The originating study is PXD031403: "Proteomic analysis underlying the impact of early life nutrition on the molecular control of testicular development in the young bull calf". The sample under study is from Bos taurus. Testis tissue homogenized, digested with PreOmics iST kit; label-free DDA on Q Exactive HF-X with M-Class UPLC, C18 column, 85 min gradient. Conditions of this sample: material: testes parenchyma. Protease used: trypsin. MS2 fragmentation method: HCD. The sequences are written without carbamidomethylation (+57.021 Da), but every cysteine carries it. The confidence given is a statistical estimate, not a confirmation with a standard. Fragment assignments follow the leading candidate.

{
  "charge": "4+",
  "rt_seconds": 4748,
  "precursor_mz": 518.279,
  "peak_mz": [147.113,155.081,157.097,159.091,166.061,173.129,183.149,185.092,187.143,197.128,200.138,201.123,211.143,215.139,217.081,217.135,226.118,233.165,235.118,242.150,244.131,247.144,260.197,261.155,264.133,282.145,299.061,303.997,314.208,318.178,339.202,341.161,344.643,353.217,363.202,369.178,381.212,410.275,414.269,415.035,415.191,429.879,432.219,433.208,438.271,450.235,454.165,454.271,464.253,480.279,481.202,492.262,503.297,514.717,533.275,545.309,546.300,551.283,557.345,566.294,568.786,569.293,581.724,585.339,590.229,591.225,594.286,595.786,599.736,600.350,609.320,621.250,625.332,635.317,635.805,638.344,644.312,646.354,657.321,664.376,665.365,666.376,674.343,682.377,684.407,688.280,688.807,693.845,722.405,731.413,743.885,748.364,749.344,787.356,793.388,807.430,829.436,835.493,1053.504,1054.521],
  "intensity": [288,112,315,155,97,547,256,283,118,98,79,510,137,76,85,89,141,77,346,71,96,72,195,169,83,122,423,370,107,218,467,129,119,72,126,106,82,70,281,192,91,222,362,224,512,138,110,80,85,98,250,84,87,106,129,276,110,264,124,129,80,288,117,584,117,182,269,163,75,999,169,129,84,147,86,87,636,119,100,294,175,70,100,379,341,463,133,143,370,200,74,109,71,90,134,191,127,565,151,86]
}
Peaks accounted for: 147.113 is y1 +K; 260.197 is y2 +L; 503.297 is y4 +GW; 600.350 is y5 +P; 1053.504 is y9; 595.786 is y10++ +H; 644.312 is y11++ +P; 429.879 is y11+++; 693.845 is y12++ +V; 211.143 is b2 +PL; 339.202 is b3 +Q; 438.271 is b4 +V; 585.339 is b5 +F; 684.407 is b6 +V; 635.805 is y11-NH3++; 183.149 is a2; 410.275 is a4; 557.345 is a5; 341.161 is internal PGW; 454.165 is internal SHND; 688.280 is internal PHSHND; 159.091 is imm(W)
Best candidate: PLQVFVVPHSHNDPGWLK
Match probability: 0.99
Competing matches: nothing close
Chemical formula: C98H144N26O24 | Share of listed intensity explained: 32% | Protein: Alpha-mannosidase (MAN2A1, F1N7T2) | Position in protein: 166-183